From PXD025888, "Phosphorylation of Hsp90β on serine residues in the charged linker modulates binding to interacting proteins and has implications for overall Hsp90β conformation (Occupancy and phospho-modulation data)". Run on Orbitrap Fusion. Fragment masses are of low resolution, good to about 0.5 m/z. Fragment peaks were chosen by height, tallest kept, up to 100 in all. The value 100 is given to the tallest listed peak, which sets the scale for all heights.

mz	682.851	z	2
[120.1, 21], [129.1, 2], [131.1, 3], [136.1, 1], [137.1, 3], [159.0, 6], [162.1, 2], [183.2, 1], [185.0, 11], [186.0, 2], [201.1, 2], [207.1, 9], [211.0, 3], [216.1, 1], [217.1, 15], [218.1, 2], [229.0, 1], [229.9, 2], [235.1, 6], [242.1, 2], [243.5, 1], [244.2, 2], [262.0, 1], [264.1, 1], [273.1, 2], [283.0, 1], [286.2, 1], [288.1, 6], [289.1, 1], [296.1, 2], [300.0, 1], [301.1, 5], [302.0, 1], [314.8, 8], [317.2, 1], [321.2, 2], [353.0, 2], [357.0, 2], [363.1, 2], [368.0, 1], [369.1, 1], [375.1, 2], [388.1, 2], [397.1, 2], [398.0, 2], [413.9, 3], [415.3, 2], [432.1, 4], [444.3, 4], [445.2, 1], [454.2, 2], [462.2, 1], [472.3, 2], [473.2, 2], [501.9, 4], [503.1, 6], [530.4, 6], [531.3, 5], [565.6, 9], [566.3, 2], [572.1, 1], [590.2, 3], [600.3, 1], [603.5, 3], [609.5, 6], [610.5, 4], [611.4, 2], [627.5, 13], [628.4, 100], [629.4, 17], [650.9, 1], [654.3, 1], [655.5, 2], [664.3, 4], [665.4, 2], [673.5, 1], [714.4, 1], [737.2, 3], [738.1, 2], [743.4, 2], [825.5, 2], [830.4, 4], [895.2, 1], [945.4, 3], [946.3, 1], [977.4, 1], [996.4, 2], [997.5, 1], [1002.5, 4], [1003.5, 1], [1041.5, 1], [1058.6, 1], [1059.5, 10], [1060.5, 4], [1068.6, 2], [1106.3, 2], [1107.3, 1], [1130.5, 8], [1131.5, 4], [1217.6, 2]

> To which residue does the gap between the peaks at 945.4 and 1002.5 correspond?
A gap of 57.1 fits glycine (G), residue mass 57.0.

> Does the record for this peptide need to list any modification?
Yes, it bears a heavy SILAC label on K12 and a heavy SILAC label on R13.

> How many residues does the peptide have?
13 residues.

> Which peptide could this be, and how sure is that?
FSAGGDSDPPLK(+8)R(+10) 99%

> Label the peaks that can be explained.
185.0 y1 | 628.4 y5 | 830.4 y7 | 945.4 y8 | 1002.5 y9 | 501.9 y9(2+) | 1059.5 y10 | 530.4 y10(2+) | 1130.5 y11 | 565.6 y11(2+) | 1217.6 y12 | 609.5 y12(2+) | 235.1 b2 | 737.2 b8 | 217.1 b2-H2O | 288.1 b3-H2O | 207.1 a2 | 629.4 y5 iso1 | 738.1 b8 iso1 | 946.3 y8 iso1 | 1003.5 y9 iso1 | 1060.5 y10 iso1 | 1131.5 y11 iso1

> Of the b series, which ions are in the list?
b2 and b8.

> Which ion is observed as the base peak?
At m/z 628.4 the ion is y5, which denotes the last 5 residues (PPLKR), charge 1+.

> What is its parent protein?
Zinc finger CCCH domain-containing protein 11A (ZC3H11A, O75152), residues 289 to 301.